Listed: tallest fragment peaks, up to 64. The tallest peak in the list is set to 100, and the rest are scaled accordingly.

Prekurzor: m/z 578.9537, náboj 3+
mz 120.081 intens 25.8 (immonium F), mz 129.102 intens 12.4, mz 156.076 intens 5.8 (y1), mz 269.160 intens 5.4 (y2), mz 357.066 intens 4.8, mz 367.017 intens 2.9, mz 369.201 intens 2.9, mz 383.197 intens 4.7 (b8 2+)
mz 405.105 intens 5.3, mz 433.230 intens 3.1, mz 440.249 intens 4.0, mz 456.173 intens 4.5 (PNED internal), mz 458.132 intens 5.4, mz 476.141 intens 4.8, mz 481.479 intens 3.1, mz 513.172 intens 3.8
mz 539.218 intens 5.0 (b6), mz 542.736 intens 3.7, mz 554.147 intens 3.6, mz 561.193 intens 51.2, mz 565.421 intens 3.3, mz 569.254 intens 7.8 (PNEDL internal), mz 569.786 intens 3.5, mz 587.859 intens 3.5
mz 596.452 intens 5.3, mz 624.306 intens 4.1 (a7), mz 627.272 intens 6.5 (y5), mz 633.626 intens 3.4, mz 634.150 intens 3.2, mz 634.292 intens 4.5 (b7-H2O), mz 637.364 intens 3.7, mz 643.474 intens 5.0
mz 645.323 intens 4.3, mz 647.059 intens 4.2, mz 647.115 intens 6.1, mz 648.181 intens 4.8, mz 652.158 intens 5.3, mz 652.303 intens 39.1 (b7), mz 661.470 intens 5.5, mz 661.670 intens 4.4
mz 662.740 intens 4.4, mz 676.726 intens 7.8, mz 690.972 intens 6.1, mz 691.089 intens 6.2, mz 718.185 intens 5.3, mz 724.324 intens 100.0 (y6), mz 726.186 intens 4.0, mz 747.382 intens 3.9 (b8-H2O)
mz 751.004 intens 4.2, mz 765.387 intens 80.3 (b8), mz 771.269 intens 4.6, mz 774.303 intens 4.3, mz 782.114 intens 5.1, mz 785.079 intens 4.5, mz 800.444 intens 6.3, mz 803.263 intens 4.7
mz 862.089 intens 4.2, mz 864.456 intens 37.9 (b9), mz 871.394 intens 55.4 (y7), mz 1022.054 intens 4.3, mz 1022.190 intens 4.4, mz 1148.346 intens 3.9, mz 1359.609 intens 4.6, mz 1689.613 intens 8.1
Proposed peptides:
  DHGATGILVFPNEDLH [firm, 99%]
Mods: none; Chemical formula: C77H115N21O25; Share of listed intensity explained: 59%; Cleavages seen: 8 of 15; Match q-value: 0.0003; Organism: Bos taurus; Residues the ladder does not order: D1-G6, N12-D14

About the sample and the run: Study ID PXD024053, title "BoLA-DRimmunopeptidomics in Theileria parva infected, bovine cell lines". Organism(s): Bos taurus. The peptides under study were measured in the absence of a protease digestion step.